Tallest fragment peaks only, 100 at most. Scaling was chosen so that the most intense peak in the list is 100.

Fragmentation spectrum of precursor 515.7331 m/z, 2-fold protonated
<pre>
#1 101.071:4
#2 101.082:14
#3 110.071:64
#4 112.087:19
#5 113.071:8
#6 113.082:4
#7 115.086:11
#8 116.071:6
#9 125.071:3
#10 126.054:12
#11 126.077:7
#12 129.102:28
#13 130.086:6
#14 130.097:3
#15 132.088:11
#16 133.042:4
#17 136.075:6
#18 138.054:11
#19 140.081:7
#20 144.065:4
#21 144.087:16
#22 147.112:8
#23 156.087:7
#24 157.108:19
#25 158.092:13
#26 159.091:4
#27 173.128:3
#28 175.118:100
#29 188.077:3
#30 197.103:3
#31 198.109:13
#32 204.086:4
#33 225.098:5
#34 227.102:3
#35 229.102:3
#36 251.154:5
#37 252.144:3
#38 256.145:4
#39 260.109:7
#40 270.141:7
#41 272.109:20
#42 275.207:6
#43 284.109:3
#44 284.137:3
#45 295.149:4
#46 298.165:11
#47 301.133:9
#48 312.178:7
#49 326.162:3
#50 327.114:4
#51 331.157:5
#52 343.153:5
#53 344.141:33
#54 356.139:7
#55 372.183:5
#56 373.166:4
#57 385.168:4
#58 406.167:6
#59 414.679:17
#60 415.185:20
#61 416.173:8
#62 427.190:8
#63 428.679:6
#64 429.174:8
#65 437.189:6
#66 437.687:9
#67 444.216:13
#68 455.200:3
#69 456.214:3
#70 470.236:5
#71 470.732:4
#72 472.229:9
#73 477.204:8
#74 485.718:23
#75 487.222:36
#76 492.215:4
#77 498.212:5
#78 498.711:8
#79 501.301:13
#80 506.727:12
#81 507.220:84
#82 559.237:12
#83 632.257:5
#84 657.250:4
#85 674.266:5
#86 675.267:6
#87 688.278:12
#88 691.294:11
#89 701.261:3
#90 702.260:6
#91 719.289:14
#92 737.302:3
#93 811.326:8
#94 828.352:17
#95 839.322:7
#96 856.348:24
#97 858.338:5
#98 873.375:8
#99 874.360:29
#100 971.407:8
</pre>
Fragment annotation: 175.12: y1 +R, 312.18: y2 +H, 559.24: y4 +C[+57.0215]S, 688.28: y5 +E, 874.36: y6 +W, 437.69: y6++, 472.23: b3 +RWE, 632.26: b4 +C[+57.0215], 719.29: b5 +S, 856.35: b6 +H, 428.68: b6++, 157.11: y1-H2O, 158.09: y1-NH3, 295.15: y2-NH3, 429.17: y6-NH3++, 326.16: b2-NH3, 455.20: b3-NH3, 702.26: b5-NH3, 839.32: b6-NH3, 691.29: a5, 828.35: a6, 506.73: prec-H2O++, 507.22: prec-NH3++, 110.07: imm(H), 112.09: imm(R-NH3), 133.04: imm(C(cam)), 159.09: imm(W)
Candidates:
1. RWEC[+57.0215]SHR 99%
Modified residues: carbamidomethylation on C4
Elemental formula: C42H63N17O12S
Monoisotopic mass: 1029.4563 Da
Precursor error: -4.5 ppm
Explained intensity: 46%
Bond coverage: 6 of 6
Species: Homo sapiens
Residues whose order the peaks leave open: none

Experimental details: The study's record names Mycobacterium tuberculosis and Homo sapiens. Recorded for this sample: extract: FASP tryptic digest. The proteins had been digested by trypsin. Instrument: Q Exactive; fragmentation: HCD.